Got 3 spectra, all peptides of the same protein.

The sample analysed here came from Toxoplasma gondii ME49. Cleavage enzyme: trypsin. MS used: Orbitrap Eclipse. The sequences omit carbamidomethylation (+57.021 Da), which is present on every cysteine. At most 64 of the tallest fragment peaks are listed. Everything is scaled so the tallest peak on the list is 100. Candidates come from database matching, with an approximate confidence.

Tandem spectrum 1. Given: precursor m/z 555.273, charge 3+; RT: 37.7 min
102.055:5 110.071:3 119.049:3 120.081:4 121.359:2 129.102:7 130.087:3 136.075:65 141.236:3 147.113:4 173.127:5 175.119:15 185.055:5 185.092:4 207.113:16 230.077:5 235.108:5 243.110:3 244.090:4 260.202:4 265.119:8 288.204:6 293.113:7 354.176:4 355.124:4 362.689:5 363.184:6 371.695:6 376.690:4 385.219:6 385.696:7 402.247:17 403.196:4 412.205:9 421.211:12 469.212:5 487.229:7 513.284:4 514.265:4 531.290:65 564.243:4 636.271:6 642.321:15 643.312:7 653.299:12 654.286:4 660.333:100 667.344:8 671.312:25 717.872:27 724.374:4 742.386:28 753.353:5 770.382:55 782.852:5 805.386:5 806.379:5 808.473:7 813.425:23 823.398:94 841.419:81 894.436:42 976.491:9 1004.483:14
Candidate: DNTRPSVAYEENLR
Chance of being right: 99%
Assignments:
102.055 5 immonium E
110.071 3 ?
119.049 3 ?
120.081 4 ?
121.359 2 ?
129.102 7 ?
130.087 3 ?
136.075 65 immonium Y
141.236 3 ?
147.113 4 ?
173.127 5 ?
175.119 15 y1
185.055 5 ?
185.092 4 internal-PS
207.113 16 internal-AY-CO
230.077 5 b2
235.108 5 internal-AY
243.110 3 ?
244.090 4 ?
260.202 4 ?
265.119 8 internal-YE-CO
288.204 6 y2
293.113 7 internal-YE
354.176 4 ?
355.124 4 ?
362.689 5 ?
363.184 6 ?
371.695 6 ?
376.690 4 b7-H2O++
385.219 6 y3-NH3
385.696 7 b7++
402.247 17 y3
403.196 4 y6-H2O++
412.205 9 y6++
421.211 12 b8++
469.212 5 b4-H2O
487.229 7 b4
513.284 4 y4-H2O
514.265 4 y4-NH3
531.290 65 y4
564.243 4 ?
636.271 6 ?
642.321 15 y5-H2O
643.312 7 y5-NH3
653.299 12 b6-H2O
654.286 4 b6-NH3
660.333 100 y5
667.344 8 y11++
671.312 25 b6
717.872 27 y12++
724.374 4 ?
742.386 28 a7
753.353 5 b7-NH3
770.382 55 b7
782.852 5 ?
805.386 5 y6-H2O
806.379 5 ?
808.473 7 ?
813.425 23 a8
823.398 94 y6
841.419 81 b8
894.436 42 y7
976.491 9 a9
1004.483 14 b9

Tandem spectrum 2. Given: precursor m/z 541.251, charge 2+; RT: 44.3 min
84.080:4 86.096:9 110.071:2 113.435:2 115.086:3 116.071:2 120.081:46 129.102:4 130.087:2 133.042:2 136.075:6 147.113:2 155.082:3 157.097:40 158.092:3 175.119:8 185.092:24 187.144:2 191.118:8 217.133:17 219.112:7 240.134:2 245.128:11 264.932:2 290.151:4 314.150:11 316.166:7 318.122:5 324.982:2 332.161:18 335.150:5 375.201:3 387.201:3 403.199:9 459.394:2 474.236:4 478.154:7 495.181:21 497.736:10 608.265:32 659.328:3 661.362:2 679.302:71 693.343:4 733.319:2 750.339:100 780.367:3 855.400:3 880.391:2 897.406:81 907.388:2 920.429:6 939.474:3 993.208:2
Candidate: SPFAAICCR
Chance of being right: 99%
Assignments:
84.080 4 ?
86.096 9 immonium L/I
110.071 2 ?
113.435 2 ?
115.086 3 ?
116.071 2 ?
120.081 46 immonium F
129.102 4 ?
130.087 2 ?
133.042 2 immonium C(cam)
136.075 6 ?
147.113 2 ?
155.082 3 ?
157.097 40 a2
158.092 3 y1-NH3
175.119 8 y1
185.092 24 b2
187.144 2 ?
191.118 8 internal-FA-CO
217.133 17 internal-PF-CO
219.112 7 internal-FA
240.134 2 ?
245.128 11 internal-PF
264.932 2 ?
290.151 4 internal-FAA
314.150 11 b3-H2O
316.166 7 internal-PFA
318.122 5 y2-NH3
324.982 2 ?
332.161 18 b3
335.150 5 y2
375.201 3 a4
387.201 3 internal-PFAA
403.199 9 b4
459.394 2 ?
474.236 4 b5
478.154 7 y3-NH3
495.181 21 y3
497.736 10 y8++
608.265 32 y4
659.328 3 ?
661.362 2 ?
679.302 71 y5
693.343 4 ?
733.319 2 y6-NH3
750.339 100 y6
780.367 3 ?
855.400 3 ?
880.391 2 ?
897.406 81 y7
907.388 2 b8
920.429 6 ?
939.474 3 ?
993.208 2 ?

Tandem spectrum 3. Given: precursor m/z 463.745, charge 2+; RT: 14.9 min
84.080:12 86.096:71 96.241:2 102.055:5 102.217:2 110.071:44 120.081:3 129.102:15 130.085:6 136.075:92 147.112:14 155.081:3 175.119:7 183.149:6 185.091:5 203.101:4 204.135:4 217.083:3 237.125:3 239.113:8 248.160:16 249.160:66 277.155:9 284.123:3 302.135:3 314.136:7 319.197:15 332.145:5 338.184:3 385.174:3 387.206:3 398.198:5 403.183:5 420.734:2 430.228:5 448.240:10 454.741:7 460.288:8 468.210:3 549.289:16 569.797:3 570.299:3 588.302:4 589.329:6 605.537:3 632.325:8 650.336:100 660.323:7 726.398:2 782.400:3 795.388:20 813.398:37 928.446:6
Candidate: LYTTEATK
Chance of being right: 99%
Assignments:
84.080 12 immonium K-NH3
86.096 71 immonium L/I
96.241 2 ?
102.055 5 immonium E
102.217 2 ?
110.071 44 ?
120.081 3 ?
129.102 15 y1-H2O
130.085 6 y1-NH3
136.075 92 immonium Y
147.112 14 y1
155.081 3 ?
175.119 7 ?
183.149 6 ?
185.091 5 internal-TT-H2O
203.101 4 internal-TT
204.135 4 ?
217.083 3 ?
237.125 3 ?
239.113 8 ?
248.160 16 y2
249.160 66 a2
277.155 9 b2
284.123 3 internal-TEA-H2O
302.135 3 internal-TEA
314.136 7 internal-TTE-H2O
319.197 15 y3
332.145 5 internal-TTE
338.184 3 ?
385.174 3 ?
387.206 3 ?
398.198 5 y7-H2O++
403.183 5 internal-TTEA
420.734 2 ?
430.228 5 y4-H2O
448.240 10 y4
454.741 7 prec-H2O++
460.288 8 ?
468.210 3 ?
549.289 16 y5
569.797 3 ?
570.299 3 ?
588.302 4 ?
589.329 6 ?
605.537 3 ?
632.325 8 y6-H2O
650.336 100 y6
660.323 7 ?
726.398 2 ?
782.400 3 ?
795.388 20 y7-H2O
813.398 37 y7
928.446 6 ?

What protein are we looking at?
DEAD/DEAH box helicase domain-containing protein (TGME49_294350, A0A125YTI6).